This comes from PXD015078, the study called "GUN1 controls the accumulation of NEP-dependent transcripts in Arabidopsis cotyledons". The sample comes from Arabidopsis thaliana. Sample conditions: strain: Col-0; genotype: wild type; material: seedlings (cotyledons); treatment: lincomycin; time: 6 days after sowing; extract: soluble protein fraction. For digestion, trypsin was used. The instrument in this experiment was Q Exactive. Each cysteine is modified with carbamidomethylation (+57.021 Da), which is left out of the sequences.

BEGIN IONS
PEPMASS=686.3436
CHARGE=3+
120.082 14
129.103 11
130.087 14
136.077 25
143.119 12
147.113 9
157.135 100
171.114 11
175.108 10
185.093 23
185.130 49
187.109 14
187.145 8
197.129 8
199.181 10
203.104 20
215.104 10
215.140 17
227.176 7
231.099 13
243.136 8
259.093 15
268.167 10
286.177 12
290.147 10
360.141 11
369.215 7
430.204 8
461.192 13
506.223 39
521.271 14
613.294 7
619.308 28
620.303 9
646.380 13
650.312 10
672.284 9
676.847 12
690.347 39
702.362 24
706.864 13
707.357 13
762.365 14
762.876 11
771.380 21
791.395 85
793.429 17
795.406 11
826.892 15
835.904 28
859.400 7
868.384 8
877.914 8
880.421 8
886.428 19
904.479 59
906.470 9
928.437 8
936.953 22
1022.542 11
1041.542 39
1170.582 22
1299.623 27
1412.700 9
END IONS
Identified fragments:
290.147  y2+ +RD
506.223  y4+ +SE
619.308  y5+ +I
690.347  y6+ +A
791.395  y7+ +T
904.479  y8+ +L
1041.542  y9+ +H
521.271  y9++
1170.582  y10+ +E
1299.623  y11+ +E
650.312  y11++
1412.700  y12+ +I
706.864  y12++
771.380  y13++ +E
835.904  y14++ +E
886.428  y15++ +T
936.953  y16++ +T
185.130  b2+ +AL
286.177  b3+ +T
762.365  y13-H2O++
762.876  y13-NH3++
826.892  y14-H2O++
877.914  y15-NH3++
928.437  y16-NH3++
268.167  b3-H2O+
369.215  b4-H2O+
157.135  a2+
175.108  int. TT-CO
185.093  int. TT-H2O
187.145  int. LT-CO
197.129  int. LT-H2O
203.104  int. TT
215.140  int. LT
231.099  int. TE
243.136  int. EI
259.093  int. EE
360.141  int. TEE
461.192  int. TTEE
Putative IDs:
* ALTTEEIEEHLTAISERD, 99%
PTMs: none | Calculated mass: 2055.9960 Da | Intensity explained: 74% | Cleavages seen: 14 of 17 | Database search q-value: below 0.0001 | Measured neutral mass: 2056.009 Da | Order not fixed by the main ion series: A1-L2, S15-E16, R17-D18